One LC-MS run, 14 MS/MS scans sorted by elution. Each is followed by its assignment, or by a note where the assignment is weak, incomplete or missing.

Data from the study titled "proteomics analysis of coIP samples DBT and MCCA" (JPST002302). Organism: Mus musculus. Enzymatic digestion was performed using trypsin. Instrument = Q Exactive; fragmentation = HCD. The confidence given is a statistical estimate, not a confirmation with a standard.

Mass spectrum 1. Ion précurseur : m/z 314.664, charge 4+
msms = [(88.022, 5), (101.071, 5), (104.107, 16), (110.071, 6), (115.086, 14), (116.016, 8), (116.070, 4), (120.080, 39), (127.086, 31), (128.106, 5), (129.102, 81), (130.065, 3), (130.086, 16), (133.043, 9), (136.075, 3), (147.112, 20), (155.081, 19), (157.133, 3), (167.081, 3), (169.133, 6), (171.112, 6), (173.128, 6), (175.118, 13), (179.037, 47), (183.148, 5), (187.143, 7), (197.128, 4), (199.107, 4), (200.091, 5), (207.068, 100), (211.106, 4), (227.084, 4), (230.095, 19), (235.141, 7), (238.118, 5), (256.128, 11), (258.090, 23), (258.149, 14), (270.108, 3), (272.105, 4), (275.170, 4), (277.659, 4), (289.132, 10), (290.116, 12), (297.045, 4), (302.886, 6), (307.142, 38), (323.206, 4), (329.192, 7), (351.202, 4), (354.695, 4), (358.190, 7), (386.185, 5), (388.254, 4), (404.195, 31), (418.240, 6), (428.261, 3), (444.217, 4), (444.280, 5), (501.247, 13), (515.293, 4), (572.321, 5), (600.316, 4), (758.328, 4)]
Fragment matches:
ion	m/z
y1	147.112
y2	307.142
y3	404.195
y4	501.247
y6	758.328
b2	155.081
b3	256.128
y1-H2O	129.102
y1-NH3	130.086
y2-H2O	289.132
y2-NH3	290.116
y3-H2O	386.185
b3-H2O	238.118
b4-H2O	351.202
a2	127.086
immonium C(cam)	133.043
Call: GPTIKPC(cam)PPC(cam)K picked at isotope +1
Certainty: high, 99%
Elemental formula: C54H91N15O15S2
Theoretical neutral mass: 1253.6260 Da

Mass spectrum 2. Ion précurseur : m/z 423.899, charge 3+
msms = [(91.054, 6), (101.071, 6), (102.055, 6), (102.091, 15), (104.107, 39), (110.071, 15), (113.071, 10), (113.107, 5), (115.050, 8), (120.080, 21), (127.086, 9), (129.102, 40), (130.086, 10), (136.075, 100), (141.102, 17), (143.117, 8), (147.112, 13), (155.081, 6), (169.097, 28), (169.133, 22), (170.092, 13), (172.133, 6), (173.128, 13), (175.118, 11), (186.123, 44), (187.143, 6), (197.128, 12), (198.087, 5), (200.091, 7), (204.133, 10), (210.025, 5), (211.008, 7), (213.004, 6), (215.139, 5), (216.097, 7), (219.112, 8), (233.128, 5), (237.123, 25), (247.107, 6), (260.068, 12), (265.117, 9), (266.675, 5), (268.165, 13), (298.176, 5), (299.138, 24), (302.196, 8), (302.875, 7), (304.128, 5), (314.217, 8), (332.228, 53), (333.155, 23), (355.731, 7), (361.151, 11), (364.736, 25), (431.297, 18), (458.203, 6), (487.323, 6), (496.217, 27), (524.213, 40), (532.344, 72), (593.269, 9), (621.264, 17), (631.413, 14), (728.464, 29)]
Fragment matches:
ion	m/z
y1	147.112
y2	332.228
y3	431.297
y4	532.344
y4²⁺	266.675
y5	631.413
y6	728.464
y6²⁺	364.736
b2	115.050
b3	216.097
y1-H2O	129.102
y1-NH3	130.086
y2-H2O	314.217
y6-H2O²⁺	355.731
b3-H2O	198.087
b4-H2O	361.151
b5-H2O	524.213
b6-H2O	621.264
int PV-CO	169.133
int PV	197.128
int TY-CO	237.123
int TY-H2O	247.107
int TY	265.117
int PVT	298.176
immonium Y	136.075
Call: GGTYYPVTVK(cam)K
Certainty: medium, 75%

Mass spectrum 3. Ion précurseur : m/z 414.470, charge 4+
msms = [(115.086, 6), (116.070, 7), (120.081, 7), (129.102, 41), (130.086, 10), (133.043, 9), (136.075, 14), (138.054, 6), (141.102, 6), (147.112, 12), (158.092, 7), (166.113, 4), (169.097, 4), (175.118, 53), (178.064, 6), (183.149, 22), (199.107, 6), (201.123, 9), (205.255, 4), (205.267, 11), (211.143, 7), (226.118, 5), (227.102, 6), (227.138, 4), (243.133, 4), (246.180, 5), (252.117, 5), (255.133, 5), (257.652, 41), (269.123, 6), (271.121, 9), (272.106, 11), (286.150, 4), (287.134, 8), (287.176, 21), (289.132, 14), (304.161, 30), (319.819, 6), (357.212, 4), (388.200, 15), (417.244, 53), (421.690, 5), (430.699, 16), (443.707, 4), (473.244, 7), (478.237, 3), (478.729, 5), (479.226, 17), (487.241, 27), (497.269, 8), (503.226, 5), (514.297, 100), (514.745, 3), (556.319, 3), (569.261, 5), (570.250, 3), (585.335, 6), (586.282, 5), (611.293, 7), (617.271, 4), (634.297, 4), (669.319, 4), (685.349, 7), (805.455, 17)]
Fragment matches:
ion	m/z
y1	175.118
y2	304.161
y3	417.244
y4	514.297
y4²⁺	257.652
y5	585.335
b2	289.132
b3	388.200
b4	503.226
b4²⁺	252.117
b5	617.271
b7²⁺	430.699
b8²⁺	487.241
y1-NH3	158.092
y2-H2O	286.150
y2-NH3	287.134
y4-NH3	497.269
b2-H2O	271.121
b2-NH3	272.106
b7-H2O²⁺	421.690
b8-H2O²⁺	478.237
b8-NH3²⁺	478.729
b11-NH3²⁺	611.293
a1	133.043
int PA-CO	141.102
int PA	169.097
int LP-CO	183.149
int LP	211.143
int IE	243.133
int KDL	357.212
Call: C(cam)KVN(deam)NKDLPAPIER
Certainty: fairly high, 90%
Elemental formula: C70H119N21O23S
Theoretical neutral mass: 1653.8508 Da

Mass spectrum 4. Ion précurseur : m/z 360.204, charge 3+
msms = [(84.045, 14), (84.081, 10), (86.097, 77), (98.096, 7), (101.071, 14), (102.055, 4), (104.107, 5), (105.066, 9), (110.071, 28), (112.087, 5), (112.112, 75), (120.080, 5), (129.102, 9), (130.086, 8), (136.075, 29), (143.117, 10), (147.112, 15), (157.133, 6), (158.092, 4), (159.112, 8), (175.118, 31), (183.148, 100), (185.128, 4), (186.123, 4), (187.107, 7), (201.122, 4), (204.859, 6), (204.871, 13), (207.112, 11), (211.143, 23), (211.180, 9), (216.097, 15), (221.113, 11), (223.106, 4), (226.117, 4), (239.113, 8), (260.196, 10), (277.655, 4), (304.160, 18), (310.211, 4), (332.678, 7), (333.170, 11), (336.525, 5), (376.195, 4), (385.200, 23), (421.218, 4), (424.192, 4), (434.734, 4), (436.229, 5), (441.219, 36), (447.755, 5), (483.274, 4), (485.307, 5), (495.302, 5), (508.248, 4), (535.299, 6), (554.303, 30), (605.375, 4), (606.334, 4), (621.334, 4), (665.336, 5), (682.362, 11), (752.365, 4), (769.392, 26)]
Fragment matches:
ion	m/z
y1	175.118
y2	304.160
y3	441.219
y3²⁺	221.113
y4	554.303
y4²⁺	277.655
y5	682.362
y6	769.392
y6²⁺	385.200
y7²⁺	434.734
b2	211.143
b3	310.211
y1-NH3	158.092
y3-NH3	424.192
y5-NH3	665.336
y5-H2O²⁺	332.678
y5-NH3²⁺	333.170
y6-NH3	752.365
y6-H2O²⁺	376.195
a2	183.148
int VS-CO	159.112
int VS	187.107
int SQ	216.097
int QLHE	508.248
immonium E-H2O	84.045
immonium L/I	86.097
immonium Q	101.071
immonium E	102.055
immonium H	110.071
immonium R-NH3	112.087
Call: (+26)-ALVSQLHER
Certainty: fairly high, 85%
Theoretical neutral mass: 1077.5931 Da

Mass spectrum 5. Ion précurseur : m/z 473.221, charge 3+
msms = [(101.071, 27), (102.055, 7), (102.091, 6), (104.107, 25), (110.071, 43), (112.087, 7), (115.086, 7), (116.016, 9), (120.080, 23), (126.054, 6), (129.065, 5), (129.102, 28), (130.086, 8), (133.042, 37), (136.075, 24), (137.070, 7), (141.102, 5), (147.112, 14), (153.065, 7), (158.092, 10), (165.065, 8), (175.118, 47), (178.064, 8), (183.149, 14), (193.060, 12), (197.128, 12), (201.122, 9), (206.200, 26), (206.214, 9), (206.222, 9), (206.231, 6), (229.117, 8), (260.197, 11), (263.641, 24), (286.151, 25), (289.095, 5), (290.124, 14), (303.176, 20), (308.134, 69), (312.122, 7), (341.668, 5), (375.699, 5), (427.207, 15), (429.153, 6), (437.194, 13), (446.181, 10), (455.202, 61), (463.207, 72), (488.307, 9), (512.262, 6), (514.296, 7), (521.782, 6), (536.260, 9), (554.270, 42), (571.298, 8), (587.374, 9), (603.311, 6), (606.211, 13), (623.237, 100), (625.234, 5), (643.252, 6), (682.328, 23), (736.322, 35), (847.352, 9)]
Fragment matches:
ion	m/z
y1	175.118
y2	303.176
y3	463.207
y4	623.237
y4²⁺	312.122
y5	736.322
b3	308.134
b4	455.202
b5	554.270
b6	682.328
b6²⁺	341.668
y1-NH3	158.092
y2-NH3	286.151
y3-NH3	446.181
y4-NH3	606.211
y6-NH3	847.352
b2-H2O	153.065
b3-H2O	290.124
b4-H2O	437.194
b5-H2O	536.260
a4	427.207
int C(cam)Q	289.095
int HFVQ	512.262
immonium Q	101.071
immonium H	110.071
immonium R-NH3	112.087
immonium F	120.080
immonium C(cam)	133.042
Call: (ac)-GAHFVQLC(cam)C(cam)QR
Certainty: fairly high, 85%
Elemental formula: C59H92N20O17S2
Theoretical neutral mass: 1416.6391 Da

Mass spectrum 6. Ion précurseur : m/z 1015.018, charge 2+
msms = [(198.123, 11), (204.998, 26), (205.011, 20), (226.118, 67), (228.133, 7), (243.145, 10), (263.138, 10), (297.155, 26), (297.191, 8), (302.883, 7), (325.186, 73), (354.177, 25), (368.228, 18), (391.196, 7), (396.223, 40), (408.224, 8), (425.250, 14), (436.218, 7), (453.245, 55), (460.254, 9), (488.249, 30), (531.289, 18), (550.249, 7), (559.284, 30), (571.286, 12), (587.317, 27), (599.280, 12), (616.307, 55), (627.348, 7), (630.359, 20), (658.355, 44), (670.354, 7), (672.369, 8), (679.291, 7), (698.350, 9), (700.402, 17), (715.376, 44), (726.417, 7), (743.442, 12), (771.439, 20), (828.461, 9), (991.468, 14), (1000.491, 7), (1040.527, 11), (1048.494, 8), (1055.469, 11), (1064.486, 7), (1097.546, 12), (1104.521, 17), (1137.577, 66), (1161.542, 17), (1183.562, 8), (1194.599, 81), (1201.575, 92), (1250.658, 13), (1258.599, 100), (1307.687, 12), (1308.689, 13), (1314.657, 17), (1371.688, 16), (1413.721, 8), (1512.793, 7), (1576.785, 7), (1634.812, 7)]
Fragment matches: none
Call: unidentified

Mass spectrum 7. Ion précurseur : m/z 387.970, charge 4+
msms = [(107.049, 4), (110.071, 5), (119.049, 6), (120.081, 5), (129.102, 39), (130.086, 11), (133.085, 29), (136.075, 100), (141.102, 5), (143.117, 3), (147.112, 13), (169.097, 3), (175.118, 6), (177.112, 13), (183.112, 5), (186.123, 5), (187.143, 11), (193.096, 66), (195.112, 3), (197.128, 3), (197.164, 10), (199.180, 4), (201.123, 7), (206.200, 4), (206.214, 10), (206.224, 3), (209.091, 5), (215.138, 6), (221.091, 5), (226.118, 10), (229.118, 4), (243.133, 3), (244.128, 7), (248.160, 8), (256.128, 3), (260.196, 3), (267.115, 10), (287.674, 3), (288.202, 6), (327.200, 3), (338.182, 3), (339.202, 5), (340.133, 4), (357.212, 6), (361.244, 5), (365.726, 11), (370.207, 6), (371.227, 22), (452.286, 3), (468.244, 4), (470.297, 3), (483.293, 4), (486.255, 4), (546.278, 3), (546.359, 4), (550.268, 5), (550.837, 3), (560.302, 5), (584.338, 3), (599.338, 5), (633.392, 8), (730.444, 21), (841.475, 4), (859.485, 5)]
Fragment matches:
ion	m/z
y1	147.112
y2	248.160
y3	361.244
y4	546.359
y5	633.392
y6	730.444
y6²⁺	365.726
y7	859.485
y9²⁺	550.837
b2	221.091
y1-H2O	129.102
y1-NH3	130.086
y6-NH3²⁺	357.212
y7-H2O	841.475
y10-H2O²⁺	599.338
a2	193.096
int IT-CO	187.143
int IT-H2O	197.128
int LD-CO	201.123
int IT	215.138
int LD	229.118
int LE	243.133
int DK	244.128
int PSK(cam)	370.207
int KLE	371.227
int LDKL	470.297
int PSK(cam)I	483.293
int DKLE	486.255
int PSK(cam)IT	584.338
immonium Y	136.075
Call: GYLDKLEPSK(cam)ITK
Certainty: fairly high, 90%
Elemental formula: C70H117N17O22
Theoretical neutral mass: 1547.8559 Da

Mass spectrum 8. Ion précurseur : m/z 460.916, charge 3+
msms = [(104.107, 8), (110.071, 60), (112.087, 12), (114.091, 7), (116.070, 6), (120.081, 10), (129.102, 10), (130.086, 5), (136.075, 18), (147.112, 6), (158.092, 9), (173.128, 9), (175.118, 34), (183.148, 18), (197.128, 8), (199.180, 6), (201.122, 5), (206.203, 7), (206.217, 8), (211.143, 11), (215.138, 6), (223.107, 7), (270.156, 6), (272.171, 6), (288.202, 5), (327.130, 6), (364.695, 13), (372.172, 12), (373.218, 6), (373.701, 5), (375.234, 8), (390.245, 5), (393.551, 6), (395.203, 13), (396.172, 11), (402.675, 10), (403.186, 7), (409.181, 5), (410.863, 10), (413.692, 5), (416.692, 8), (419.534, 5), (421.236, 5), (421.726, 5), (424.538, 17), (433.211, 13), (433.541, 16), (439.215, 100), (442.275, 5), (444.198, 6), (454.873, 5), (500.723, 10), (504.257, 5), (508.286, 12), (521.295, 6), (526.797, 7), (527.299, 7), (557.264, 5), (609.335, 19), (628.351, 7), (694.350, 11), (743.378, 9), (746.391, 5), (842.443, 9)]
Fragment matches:
ion	m/z
y1	175.118
y3	395.203
y4	508.286
y5	609.335
y6	746.391
y6²⁺	373.701
b4	409.181
y1-NH3	158.092
y6-H2O²⁺	364.695
y7-NH3	842.443
y7-H2O²⁺	421.236
y7-NH3²⁺	421.726
y9-H2O²⁺	521.295
b5-H2O	504.257
immonium H	110.071
immonium R-NH3	112.087
immonium Y	136.075
Call: (+26)-TGHSLLHTLYGR
Certainty: medium, 80%

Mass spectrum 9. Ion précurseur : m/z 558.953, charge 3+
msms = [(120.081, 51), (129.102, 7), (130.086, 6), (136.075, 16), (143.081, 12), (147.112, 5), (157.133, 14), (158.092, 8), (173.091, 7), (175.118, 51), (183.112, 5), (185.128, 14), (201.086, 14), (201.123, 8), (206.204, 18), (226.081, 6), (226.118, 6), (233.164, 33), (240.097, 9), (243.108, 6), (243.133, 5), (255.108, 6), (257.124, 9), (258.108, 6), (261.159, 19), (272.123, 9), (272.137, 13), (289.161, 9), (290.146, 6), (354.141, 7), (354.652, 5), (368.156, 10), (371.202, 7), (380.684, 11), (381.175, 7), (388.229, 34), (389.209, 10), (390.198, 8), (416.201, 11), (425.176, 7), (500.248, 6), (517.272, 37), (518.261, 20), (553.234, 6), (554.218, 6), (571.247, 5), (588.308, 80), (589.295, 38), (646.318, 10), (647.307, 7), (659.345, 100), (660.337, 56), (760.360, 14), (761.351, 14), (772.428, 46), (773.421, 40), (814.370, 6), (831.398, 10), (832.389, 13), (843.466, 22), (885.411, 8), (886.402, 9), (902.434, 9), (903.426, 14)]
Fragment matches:
ion	m/z
y1	175.118
y2	289.161
y3	388.229
y4	517.272
y5	588.308
y6	659.345
y7	772.428
y8	843.466
b2	261.159
b3	390.198
b4	518.261
b5	646.318
b6	760.360
b7	831.398
b8	902.434
y1-NH3	158.092
y2-NH3	272.137
y3-NH3	371.202
b4-H2O	500.248
b7-NH3	814.370
b8-NH3	885.411
a2	233.164
int AA	143.081
int AL-CO	157.133
int AE-CO	173.091
int AL	185.128
int AE	201.086
int EQ-H2O	240.097
int QN	243.108
int LE	243.133
int QQ	257.124
int EQ	258.108
int AAE	272.123
immonium F	120.081
Call: FLEQQNAALAAEVNR picked at isotope +1
Certainty: low, 40%
Other possibilities: FLEQQN(deam)AALAAEVNR [very low, 35%]; FLEQQ(deam)NAALAAEVNR [very low, 5%]

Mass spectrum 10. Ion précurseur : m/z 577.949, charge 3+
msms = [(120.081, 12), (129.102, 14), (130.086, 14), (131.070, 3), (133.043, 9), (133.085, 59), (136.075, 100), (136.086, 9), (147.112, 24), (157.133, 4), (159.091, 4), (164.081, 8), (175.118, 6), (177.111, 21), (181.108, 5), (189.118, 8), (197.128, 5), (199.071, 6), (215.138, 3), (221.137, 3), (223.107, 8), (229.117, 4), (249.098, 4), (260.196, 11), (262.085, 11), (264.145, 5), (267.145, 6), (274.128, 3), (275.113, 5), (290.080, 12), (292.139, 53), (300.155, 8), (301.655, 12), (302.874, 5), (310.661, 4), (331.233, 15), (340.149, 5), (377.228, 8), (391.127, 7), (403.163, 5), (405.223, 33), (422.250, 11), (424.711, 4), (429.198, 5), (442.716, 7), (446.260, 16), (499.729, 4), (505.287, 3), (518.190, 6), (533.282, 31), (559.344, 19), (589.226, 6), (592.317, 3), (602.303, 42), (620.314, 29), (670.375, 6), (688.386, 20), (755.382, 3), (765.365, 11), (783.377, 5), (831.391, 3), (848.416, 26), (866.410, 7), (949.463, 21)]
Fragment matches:
ion	m/z
y1	147.112
y2	260.196
y3	331.233
y4	446.260
y5	559.344
y6	688.386
y7	848.416
y7²⁺	424.711
y8	949.463
b1	164.081
b2	292.139
b3	405.223
b4	533.282
b4²⁺	267.145
b5	620.314
b5²⁺	310.661
b6	783.377
b7²⁺	442.716
y1-H2O	129.102
y1-NH3	130.086
y6-H2O	670.375
y7-NH3	831.391
b2-H2O	274.128
b2-NH3	275.113
b5-H2O	602.303
b5-H2O²⁺	301.655
b6-H2O	765.365
b7-H2O	866.410
a1	136.086
a2	264.145
a3	377.228
a4	505.287
a5	592.317
a6	755.382
int ID	229.117
int TC(cam)	262.085
int C(cam)E	290.080
int IDA	300.155
int TC(cam)E	391.127
int C(cam)EI	403.163
int EIDA	429.198
int C(cam)EID	518.190
immonium C(cam)	133.043
immonium Y	136.075
Call: (+26)-HQIQSYTC(cam)EIDALK
Certainty: fairly high, 85%
Theoretical neutral mass: 1730.8298 Da

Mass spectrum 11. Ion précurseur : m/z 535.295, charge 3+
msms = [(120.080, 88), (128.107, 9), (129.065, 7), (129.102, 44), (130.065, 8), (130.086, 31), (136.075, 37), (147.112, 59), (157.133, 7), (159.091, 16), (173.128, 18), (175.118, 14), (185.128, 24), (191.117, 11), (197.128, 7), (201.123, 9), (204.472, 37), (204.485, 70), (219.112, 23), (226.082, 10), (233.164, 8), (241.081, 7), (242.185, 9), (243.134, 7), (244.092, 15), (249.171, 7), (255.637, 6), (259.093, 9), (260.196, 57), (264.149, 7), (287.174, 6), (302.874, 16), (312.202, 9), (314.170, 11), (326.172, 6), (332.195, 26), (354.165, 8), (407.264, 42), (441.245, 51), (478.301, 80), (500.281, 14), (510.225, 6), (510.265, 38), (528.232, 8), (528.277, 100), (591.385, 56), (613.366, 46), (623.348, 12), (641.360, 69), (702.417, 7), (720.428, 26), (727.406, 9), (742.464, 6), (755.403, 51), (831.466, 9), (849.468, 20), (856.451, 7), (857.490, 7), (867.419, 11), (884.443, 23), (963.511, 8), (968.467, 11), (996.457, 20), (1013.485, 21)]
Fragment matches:
ion	m/z
y1	147.112
y2	260.196
y3	407.264
y4	478.301
y5	591.385
y6	720.428
y7	849.468
y8	963.511
b2	312.202
b3	441.245
b4	528.277
b5	641.360
b6	755.403
b7	884.443
b8	1013.485
y1-H2O	129.102
y1-NH3	130.086
y2-H2O	242.185
y6-H2O	702.417
y7-H2O	831.466
b4-H2O	510.265
b4-H2O²⁺	255.637
b5-H2O	623.348
b7-NH3	867.419
b8-NH3	996.457
a4	500.281
a5	613.366
a6	727.406
a7	856.451
int IA-CO	157.133
int SL-CO	173.128
int IA	185.128
int AF-CO	191.117
int SL	201.123
int AF	219.112
int NE-H2O	226.082
int EE-H2O	241.081
int IE	243.134
int NE	244.092
int EE	259.093
int EIA	314.170
int IAF	332.195
immonium F	120.080
Call: (ac)-RIESLNEEIAFLK
Certainty: fairly high, 85%
Elemental formula: C72H118N18O23
Theoretical neutral mass: 1602.8617 Da

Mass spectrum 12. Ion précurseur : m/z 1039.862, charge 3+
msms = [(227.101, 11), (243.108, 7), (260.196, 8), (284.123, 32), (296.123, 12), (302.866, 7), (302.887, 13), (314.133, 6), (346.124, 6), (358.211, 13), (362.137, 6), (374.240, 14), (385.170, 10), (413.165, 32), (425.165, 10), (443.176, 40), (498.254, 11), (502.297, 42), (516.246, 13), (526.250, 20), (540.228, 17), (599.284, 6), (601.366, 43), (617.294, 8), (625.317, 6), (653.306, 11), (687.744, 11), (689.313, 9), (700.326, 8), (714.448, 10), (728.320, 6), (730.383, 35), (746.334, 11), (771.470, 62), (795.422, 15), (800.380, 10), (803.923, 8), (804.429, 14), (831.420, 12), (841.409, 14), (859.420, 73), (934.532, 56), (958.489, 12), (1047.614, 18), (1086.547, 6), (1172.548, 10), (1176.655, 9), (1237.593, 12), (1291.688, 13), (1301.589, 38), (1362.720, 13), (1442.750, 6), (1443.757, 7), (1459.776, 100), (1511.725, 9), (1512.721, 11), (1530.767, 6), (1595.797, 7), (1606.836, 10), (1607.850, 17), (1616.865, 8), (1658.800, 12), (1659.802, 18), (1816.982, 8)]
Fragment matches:
ion	m/z
y2	260.196
y3	374.240
y5	502.297
y6	601.366
y7	714.448
y8	771.470
y9	934.532
y10	1047.614
y11	1176.655
y12	1291.688
y13	1362.720
y14	1459.776
y15	1606.836
y15²⁺	803.923
y17	1816.982
b4	516.246
b5	617.294
b6	730.383
b7	859.420
b10	1172.548
b11	1301.589
b13	1511.725
b14	1658.800
y14-NH3	1442.750
b5-H2O	599.284
b7-CH4SO	795.422
b7-H2O	841.409
b11-CH4SO	1237.593
a7	831.420
int EP	227.101
int GAN	243.108
int PAD	284.123
int EPS-H2O	296.123
int EPS	314.133
int SEE	346.124
int PLF	358.211
int M(ox)DV	362.137
int PADE	413.165
int EPSE	443.176
int PADEL	526.250
int PSEEP	540.228
int PADELY	689.313
y15²⁺ 13C	804.429
y14-NH3 13C	1443.757
b13 13C	1512.721
y15 13C	1607.850
b14 13C	1659.802
Call: (+26)-KM(ox)DVTIEPSEEPLFPADELYGIVGANLK
Certainty: medium, 80%

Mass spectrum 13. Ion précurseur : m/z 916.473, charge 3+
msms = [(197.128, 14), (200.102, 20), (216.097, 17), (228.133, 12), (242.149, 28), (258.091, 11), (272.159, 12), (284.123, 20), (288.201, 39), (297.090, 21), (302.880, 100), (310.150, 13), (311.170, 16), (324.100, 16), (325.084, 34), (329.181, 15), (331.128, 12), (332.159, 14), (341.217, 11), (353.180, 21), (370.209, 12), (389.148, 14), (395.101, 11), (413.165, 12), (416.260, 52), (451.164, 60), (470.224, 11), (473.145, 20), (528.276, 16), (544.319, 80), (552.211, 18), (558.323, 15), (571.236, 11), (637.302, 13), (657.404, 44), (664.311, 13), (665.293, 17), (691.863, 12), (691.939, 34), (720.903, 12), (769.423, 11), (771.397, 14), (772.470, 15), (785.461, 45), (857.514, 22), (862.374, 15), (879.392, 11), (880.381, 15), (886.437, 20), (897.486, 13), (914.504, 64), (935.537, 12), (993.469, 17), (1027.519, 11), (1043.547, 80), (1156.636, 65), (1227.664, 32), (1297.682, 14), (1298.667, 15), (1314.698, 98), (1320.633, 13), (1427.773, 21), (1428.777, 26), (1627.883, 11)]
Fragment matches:
ion	m/z
y2	288.201
y3	416.260
y4	544.319
y5	657.404
y6	785.461
y7	914.504
y8	1043.547
y9	1156.636
y10	1227.664
y11	1314.698
y12	1427.773
b2	324.100
b4	552.211
b5	665.293
b7	880.381
b8	993.469
b11	1320.633
y11-NH3	1297.682
y13-H2O²⁺	769.423
b7-H2O	862.374
a5	637.302
int QA	200.102
int SQ	216.097
int QI	242.149
int ISA	272.159
int LSQ-H2O	311.170
int LSQ	329.181
int QIQ	370.209
int C(cam)VQ(deam)	389.148
y12 13C	1428.777
Call: YC(cam)VQ(deam)LSQIQAQISALEEQLQQIR
Certainty: fairly high, 90%
Elemental formula: C118H195N33O40S
Theoretical neutral mass: 2746.3960 Da

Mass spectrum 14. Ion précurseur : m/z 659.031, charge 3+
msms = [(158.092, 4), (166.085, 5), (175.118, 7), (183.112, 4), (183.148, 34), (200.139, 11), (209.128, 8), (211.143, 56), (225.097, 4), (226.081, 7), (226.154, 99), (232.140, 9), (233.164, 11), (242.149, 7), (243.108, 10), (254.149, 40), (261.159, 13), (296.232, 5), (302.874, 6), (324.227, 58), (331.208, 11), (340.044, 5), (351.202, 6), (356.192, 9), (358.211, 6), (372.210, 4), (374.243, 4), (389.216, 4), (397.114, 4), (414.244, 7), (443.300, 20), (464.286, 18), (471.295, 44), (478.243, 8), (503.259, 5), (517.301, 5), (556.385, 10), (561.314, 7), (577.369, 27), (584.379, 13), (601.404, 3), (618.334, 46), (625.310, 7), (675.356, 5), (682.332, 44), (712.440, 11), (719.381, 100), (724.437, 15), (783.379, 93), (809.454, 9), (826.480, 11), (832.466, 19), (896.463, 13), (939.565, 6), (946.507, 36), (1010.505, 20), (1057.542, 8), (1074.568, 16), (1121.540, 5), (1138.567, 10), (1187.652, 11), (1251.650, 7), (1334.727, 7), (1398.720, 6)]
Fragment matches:
ion	m/z
y1	175.118
y2	232.140
y3	331.208
y4	478.243
y5	625.310
y6	682.332
y7	783.379
y8	896.463
y9	1010.505
y10	1138.567
y11	1251.650
y12	1398.720
b2	254.149
b3	351.202
b4	464.286
b5	577.369
b6	724.437
y1-NH3	158.092
y4-CH4SO	414.244
y5-CH4SO	561.314
y6-CH4SO	618.334
y7-CH4SO	719.381
y8-CH4SO	832.466
y9-CH4SO	946.507
y10-CH4SO	1074.568
y10-NH3	1121.540
y11-CH4SO	1187.652
a2	226.154
int IP-CO	183.148
int IP	211.143
int LF-CO	233.164
int LQ	242.149
int QN	243.108
int LF	261.159
int IPL	324.227
int LQN	356.192
int LLF	374.243
int FLQ	389.216
int PLLF	471.295
int FLQN	503.259
int PLLFL	584.379
int PLLFLQ	712.440
Call: (+26)-NIPLLFLQNITGFM(ox)VGR
Certainty: fairly high, 85%
Theoretical neutral mass: 1974.0761 Da